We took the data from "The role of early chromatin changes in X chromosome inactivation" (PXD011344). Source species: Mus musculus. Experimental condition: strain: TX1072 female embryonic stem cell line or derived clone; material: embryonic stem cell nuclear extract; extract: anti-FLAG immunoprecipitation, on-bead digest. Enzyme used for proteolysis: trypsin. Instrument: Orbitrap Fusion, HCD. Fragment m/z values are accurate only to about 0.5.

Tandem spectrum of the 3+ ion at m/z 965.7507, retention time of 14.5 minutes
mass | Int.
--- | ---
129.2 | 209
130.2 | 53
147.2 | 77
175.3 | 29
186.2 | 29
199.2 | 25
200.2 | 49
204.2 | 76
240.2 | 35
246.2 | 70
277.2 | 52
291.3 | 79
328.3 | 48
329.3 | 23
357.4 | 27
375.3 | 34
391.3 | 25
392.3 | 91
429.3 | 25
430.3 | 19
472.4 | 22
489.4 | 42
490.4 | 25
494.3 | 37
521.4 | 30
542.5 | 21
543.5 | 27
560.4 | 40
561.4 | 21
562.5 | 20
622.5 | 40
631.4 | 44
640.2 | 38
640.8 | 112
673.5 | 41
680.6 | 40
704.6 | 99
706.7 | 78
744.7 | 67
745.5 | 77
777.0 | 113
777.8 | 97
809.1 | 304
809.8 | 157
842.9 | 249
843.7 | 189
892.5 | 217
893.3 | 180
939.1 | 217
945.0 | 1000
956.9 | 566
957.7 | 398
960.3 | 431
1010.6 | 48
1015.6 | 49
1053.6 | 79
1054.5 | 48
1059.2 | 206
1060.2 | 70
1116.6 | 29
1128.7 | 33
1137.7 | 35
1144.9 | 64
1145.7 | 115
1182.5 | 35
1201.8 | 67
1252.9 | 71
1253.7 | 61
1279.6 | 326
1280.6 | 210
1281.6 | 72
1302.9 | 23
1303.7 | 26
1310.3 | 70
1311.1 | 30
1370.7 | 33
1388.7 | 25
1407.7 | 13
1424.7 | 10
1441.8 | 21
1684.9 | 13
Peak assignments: y1-H2O = 129.2 | y1 = 147.2 | y2-H2O = 186.2 | y2 = 204.2 | b2 = 277.2 | y3 = 291.3 | y4-NH3 = 375.3 | b3 = 391.3 | y4 = 392.3 | b4 = 494.3 | y5 = 521.4 | y6 = 622.5 | b12++ = 680.6 | y13++ = 704.6 | b14++ = 809.1 | b24-H2O+++ or b24-NH3+++ = 892.5 | y18++ = 1015.6 | y10 = 1053.6 | y10 iso1 = 1054.5 | y19++ = 1059.2 | y20++ = 1116.6 | b20++ = 1137.7 | y11 = 1182.5 | y22++ = 1201.8 | y12 = 1279.6 | y12 iso1 = 1280.6 | y24++ = 1310.3 | y13 = 1407.7
What it could be:
1. M[+15.9949]ENCLGDSRHEAEKPETSENTETSGK [confident]
PTMs: oxidation on M1
Molecular formula: C113H183N35O50S2
Precursor error: +0.3 ppm
Matched intensity: 33%
Bonds covered: 17 of 25
Taxon: Mus musculus
Precursor neutral mass: 2894.230 Da
Residues whose order the peaks leave open: M1-E2, L5-G6, R9-A12, T17-N20